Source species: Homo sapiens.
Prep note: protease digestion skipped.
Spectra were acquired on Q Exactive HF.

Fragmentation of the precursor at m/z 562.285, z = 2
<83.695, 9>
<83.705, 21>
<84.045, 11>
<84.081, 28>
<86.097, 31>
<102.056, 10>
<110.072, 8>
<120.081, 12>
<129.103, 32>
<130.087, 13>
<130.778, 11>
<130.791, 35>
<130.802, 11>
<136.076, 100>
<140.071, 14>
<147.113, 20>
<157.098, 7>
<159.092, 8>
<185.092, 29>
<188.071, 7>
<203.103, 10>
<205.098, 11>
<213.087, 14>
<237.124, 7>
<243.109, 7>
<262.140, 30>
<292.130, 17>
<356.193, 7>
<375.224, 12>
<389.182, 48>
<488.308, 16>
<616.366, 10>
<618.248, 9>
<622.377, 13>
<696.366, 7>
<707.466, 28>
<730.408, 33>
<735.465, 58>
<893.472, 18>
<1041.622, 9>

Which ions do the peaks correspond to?
y1 = 147.113, y2 = 262.140, y3 = 375.224, y4 = 488.308, y5 = 616.366, y6 = 730.408, y7 = 893.472, y1-H2O = 129.103, y1-NH3 = 130.087, b2-H2O = 213.087, b5-H2O = 618.248, a1 = 102.056, a2 = 203.103, NQ internal = 243.109, NQL internal = 356.193, immonium E-H2O = 84.045, immonium K-NH3 = 84.081, immonium L/I = 86.097, immonium Y = 136.076

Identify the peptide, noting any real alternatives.
#1 ETYNQLLDK - 0.99

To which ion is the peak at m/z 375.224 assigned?
m/z: 375.224 | Ion: y3 | Description: the last 3 residues (LDK), charge 1+